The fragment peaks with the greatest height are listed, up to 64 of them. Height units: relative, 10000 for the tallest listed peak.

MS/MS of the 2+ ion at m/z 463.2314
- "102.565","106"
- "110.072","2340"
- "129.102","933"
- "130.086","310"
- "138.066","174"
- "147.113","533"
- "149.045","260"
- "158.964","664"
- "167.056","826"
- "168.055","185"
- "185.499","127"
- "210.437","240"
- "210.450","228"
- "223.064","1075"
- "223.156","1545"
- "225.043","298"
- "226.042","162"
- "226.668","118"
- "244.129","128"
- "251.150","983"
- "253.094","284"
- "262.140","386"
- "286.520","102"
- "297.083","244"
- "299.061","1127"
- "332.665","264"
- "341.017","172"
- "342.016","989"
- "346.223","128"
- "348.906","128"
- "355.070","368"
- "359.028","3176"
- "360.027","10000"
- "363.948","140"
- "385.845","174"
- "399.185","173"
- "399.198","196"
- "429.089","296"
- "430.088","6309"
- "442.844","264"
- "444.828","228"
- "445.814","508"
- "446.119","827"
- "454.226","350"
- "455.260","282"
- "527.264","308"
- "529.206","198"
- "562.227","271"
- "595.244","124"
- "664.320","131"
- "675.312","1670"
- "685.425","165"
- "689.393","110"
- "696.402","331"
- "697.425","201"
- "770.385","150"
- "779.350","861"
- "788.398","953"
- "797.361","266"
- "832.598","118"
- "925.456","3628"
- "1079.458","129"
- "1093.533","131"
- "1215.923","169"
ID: HILM(+31.99)HDK
ID confidence: 90%
PTMs: dioxidation on M4
Share of listed intensity explained: 34%
Bonds covered: 6 of 6
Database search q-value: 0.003
Organism: Nitrososphaera viennensis
Order taken from the database: none
Explained peaks:
- "102.565","106" = ?
- "110.072","2340" = H immonium
- "129.102","933" = y1-H2O
- "130.086","310" = y1-NH3
- "138.066","174" = ?
- "147.113","533" = y1
- "149.045","260" = ?
- "158.964","664" = ?
- "167.056","826" = ?
- "168.055","185" = ?
- "185.499","127" = ?
- "210.437","240" = ?
- "210.450","228" = ?
- "223.064","1075" = ?
- "223.156","1545" = a2
- "225.043","298" = ?
- "226.042","162" = ?
- "226.668","118" = ?
- "244.129","128" = y2-H2O
- "251.150","983" = b2
- "253.094","284" = ?
- "262.140","386" = y2
- "286.520","102" = ?
- "297.083","244" = ?
- "299.061","1127" = ?
- "332.665","264" = b5++
- "341.017","172" = ?
- "342.016","989" = ?
- "346.223","128" = b3-H2O
- "348.906","128" = ?
- "355.070","368" = ?
- "359.028","3176" = ?
- "360.027","10000" = ?
- "363.948","140" = ?
- "385.845","174" = ?
- "399.185","173" = ?
- "399.198","196" = y3
- "429.089","296" = ?
- "430.088","6309" = ?
- "442.844","264" = ?
- "444.828","228" = ?
- "445.814","508" = ?
- "446.119","827" = ?
- "454.226","350" = p-H2O++
- "455.260","282" = ?
- "527.264","308" = b4
- "529.206","198" = int LM(+31.99)HD
- "562.227","271" = y4
- "595.244","124" = ?
- "664.320","131" = b5
- "675.312","1670" = y5
- "685.425","165" = ?
- "689.393","110" = ?
- "696.402","331" = ?
- "697.425","201" = ?
- "770.385","150" = y6-H2O
- "779.350","861" = b6
- "788.398","953" = y6
- "797.361","266" = ?
- "832.598","118" = ?
- "925.456","3628" = p
- "1079.458","129" = ?
- "1093.533","131" = ?
- "1215.923","169" = ?

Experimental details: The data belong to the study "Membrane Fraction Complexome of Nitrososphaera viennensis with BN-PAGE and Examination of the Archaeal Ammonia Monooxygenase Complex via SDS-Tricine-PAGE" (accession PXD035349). Taxonomy: Nitrososphaera viennensis EN76. Sample conditions: strain: EN76; material: membrane fraction; medium: freshwater medium with ammonium chloride and pyruvate; setting: continuous bioreactor culture; extract: n-dodecyl-beta-D-maltoside solubilised membrane proteins, gel bands. The protein sample was treated with trypsin for digestion. The data come from Q Exactive HF. Where isotope peaks gave a fragment's charge, it was converted to its singly charged m/z.